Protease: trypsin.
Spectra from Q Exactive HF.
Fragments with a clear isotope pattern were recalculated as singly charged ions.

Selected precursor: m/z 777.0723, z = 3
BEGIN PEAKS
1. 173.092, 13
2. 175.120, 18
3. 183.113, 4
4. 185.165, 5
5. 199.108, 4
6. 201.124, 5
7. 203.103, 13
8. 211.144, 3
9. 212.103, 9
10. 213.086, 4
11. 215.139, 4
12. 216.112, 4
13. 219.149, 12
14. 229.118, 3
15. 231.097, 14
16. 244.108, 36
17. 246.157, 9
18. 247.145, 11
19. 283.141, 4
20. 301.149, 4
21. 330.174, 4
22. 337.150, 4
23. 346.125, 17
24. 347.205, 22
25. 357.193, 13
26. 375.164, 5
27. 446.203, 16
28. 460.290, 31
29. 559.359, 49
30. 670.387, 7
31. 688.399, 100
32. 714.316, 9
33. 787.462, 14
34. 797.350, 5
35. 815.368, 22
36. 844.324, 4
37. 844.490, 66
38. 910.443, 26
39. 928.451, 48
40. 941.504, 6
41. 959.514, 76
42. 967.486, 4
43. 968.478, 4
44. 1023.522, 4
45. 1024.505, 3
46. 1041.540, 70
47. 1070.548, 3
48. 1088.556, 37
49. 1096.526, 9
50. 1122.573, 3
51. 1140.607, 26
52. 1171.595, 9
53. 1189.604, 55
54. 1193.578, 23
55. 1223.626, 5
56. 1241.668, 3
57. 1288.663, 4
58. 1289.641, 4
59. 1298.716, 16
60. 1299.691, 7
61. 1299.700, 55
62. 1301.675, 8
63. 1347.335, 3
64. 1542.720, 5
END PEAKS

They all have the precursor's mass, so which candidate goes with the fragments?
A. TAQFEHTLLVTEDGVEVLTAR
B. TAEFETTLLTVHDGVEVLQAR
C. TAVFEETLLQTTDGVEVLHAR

Answer: A
b and y ions with a match: 22 for A, 3 for B and 3 for C.

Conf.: secure
Peak identities: {"173.092": "b2", "175.120": "y1", "183.113": "int(VT-H2O)", "201.124": "int(VT)", "203.103": "int(TE-CO)", "213.086": "int(TE-H2O)", "215.139": "int(TL)", "229.118": "int(VE)", "231.097": "int(TE)", "246.157": "y2", "283.141": "b3-H2O", "301.149": "b3", "330.174": "y3-NH3", "346.125": "int(TED)", "347.205": "y3", "460.290": "y4", "559.359": "y5", "670.387": "y6-H2O", "688.399": "y6", "714.316": "b6", "787.462": "y7", "797.350": "b7-H2O", "815.368": "b7", "844.490": "y8", "910.443": "b8-H2O", "928.451": "b8", "941.504": "y17++", "959.514": "y9", "1023.522": "b9-H2O", "1024.505": "b9-NH3", "1041.540": "b9", "1070.548": "y10-H2O", "1088.556": "y10", "1140.607": "b10", "1171.595": "y11-H2O", "1189.604": "y11", "1223.626": "b11-H2O", "1241.668": "b11", "1288.663": "y12", "1542.720": "b14"}